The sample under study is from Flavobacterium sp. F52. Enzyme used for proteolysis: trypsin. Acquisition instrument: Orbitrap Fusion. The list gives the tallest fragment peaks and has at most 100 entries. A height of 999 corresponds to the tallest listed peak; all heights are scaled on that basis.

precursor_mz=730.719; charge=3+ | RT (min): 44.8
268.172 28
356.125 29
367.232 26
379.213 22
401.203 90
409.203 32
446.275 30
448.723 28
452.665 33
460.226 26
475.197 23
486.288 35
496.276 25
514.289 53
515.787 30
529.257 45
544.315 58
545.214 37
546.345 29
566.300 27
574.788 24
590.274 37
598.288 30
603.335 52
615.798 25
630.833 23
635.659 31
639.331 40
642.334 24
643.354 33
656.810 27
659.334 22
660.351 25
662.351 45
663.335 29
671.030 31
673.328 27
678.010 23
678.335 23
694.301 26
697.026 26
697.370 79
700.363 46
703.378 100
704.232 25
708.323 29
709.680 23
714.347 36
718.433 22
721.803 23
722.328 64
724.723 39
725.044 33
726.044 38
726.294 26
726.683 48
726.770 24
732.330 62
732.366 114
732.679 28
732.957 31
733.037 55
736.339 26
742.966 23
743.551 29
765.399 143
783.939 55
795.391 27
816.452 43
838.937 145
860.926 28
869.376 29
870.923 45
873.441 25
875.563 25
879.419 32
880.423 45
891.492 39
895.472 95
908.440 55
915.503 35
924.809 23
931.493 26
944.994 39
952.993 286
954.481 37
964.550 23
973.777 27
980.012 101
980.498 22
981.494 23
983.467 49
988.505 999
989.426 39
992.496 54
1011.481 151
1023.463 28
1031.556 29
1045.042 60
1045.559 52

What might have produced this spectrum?
TLADLFNQKVEDIQEWLK
Match probability: 0.99

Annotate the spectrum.
401.203 b4 | 446.275 y3 | 496.276 b5-H2O | 514.289 b5 | 635.659 y15^3 | 643.354 b6-H2O | 703.378 y5 | 724.723 precursor-H2O^3 | 725.044 precursor-NH3^3 | 765.399 y12^2 | 816.452 y6 | 838.937 y13^2 | 895.472 y14^2 | 931.493 y7 | 952.993 y15^2 | 980.012 y16-NH3^2 | 988.505 y16^2 | 1031.556 b9 | 1045.042 y17^2